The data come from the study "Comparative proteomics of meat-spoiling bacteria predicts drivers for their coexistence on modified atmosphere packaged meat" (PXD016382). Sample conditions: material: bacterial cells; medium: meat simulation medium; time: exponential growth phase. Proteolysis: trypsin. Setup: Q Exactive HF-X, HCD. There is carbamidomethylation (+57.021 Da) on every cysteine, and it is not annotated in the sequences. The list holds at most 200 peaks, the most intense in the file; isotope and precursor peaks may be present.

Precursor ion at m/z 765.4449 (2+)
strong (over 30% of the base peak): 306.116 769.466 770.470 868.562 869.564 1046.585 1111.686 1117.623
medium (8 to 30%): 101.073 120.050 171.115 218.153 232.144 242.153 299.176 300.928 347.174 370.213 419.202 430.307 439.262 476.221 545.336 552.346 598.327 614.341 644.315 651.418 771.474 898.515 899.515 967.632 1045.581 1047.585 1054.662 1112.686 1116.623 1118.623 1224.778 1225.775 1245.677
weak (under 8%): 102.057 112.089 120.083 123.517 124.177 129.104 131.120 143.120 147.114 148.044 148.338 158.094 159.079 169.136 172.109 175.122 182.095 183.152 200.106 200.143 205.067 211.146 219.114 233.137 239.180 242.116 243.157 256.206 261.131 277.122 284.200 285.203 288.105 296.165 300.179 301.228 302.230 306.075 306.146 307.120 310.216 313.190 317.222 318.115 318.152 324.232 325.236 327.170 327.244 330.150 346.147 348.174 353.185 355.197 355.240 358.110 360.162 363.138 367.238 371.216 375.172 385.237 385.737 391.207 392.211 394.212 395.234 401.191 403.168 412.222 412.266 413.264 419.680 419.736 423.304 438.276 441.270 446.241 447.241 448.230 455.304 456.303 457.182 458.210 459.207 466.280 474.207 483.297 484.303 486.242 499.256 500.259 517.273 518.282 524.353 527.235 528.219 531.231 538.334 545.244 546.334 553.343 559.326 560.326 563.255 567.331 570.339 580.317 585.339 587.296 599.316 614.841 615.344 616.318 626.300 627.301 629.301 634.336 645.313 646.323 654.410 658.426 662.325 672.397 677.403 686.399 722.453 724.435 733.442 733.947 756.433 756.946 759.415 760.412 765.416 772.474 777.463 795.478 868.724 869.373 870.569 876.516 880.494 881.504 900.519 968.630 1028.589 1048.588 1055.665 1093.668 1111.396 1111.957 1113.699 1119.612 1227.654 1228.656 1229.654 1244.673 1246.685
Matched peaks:
147.114 → y1 +K
218.153 → y2 +A
317.222 → y3 +V
430.307 → y4 +L
545.336 → y5 +D
658.426 → y6 +I
868.562 → y8 +PI
967.632 → y9 +V
1054.662 → y10 +S
1111.686 → y11 +G
1224.778 → y12 +L
686.399 → y13++ +M(ox)
159.079 → b2 +TG
306.116 → b3 +M(ox)
419.202 → b4 +L
476.221 → b5 +G
563.255 → b6 +S
662.325 → b7 +V
129.104 → y1-H2O
200.143 → y2-H2O
1093.668 → y11-H2O
654.410 → y13-CH4SO++
677.403 → y13-H2O++
242.116 → b3-CH4SO
288.105 → b3-H2O
401.191 → b4-H2O
412.222 → b5-CH4SO
458.210 → b5-H2O
499.256 → b6-CH4SO
545.244 → b6-H2O
598.327 → b7-CH4SO
644.315 → b7-H2O
391.207 → a4
448.230 → a5
733.442 → p-CH4SO++
756.433 → p-H2O++
284.200 → int. LVA
310.216 → int. VPI
318.152 → int. GM(ox)L
324.232 → int. PII
375.172 → int. GM(ox)LG
423.304 → int. VPII
439.262 → int. PIID
552.346 → int. PIIDL
651.418 → int. PIIDLV
285.203 → int. LVA 13C
307.120 → b3 13C
325.236 → int. PII 13C
392.211 → a4 13C
500.259 → b6-CH4SO 13C
645.313 → b7-H2O 13C
733.947 → p-CH4SO++ 13C
869.564 → y8 13C
870.569 → y8 13C2
968.630 → y9 13C
1055.665 → y10 13C
1112.686 → y11 13C
1113.699 → y11 13C2
1225.775 → y12 13C
Peptide: TGM(ox)LGSVPIIDLVAK (confidence 99%)
Mods: oxidation on M3; Molecular formula: C68H120N16O21S; Share of listed intensity explained: 44%; Cleavages seen: 12 of 14; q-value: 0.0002; Protein match: pyridoxal kinase (pdxK, A0AAW9K2D8); Protein positions: 81-95; Taxon: Carnobacterium maltaromaticum